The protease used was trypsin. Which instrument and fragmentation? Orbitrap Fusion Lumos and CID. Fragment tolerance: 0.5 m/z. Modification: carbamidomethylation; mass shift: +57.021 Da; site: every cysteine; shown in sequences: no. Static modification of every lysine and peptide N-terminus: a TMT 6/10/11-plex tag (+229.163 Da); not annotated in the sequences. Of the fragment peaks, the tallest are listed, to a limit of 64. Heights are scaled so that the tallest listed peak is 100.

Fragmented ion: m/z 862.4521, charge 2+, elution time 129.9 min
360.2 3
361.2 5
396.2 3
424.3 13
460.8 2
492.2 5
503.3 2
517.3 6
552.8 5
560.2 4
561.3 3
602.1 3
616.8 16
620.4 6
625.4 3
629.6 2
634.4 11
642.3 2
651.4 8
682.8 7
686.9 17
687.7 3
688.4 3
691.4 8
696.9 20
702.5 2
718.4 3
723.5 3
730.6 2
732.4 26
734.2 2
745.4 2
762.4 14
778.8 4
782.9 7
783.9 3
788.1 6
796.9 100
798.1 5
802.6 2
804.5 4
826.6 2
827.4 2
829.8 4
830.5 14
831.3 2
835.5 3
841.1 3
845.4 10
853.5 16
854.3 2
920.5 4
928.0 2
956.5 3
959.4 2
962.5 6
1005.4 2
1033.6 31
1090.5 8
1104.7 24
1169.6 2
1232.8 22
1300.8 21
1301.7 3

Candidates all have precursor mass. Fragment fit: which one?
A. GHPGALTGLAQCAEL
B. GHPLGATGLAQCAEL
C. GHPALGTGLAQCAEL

Candidate B, GHPLGATGLAQCAEL. Matched b and y ions per candidate: 19 for A, 21 for B and 19 for C.

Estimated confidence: 99%
Labelled peaks: 396.2 (a2); 424.3 (b2); 492.2 (y4); 503.3 (b3-H2O); 616.8 (b11++); 620.4 (y5); 634.4 (b4); 696.9 (b12++); 732.4 (b13++); 762.4 (b6); 796.9 (b14++); 804.5 (y7); 835.5 (a7); 845.4 (b7-H2O); 853.5 (p-H2O++); 920.5 (b8); 962.5 (y9); 1033.6 (y10 or b9); 1090.5 (y11); 1104.7 (b10); 1232.8 (b11); 1300.8 (y13); 1301.7 (y13 13C)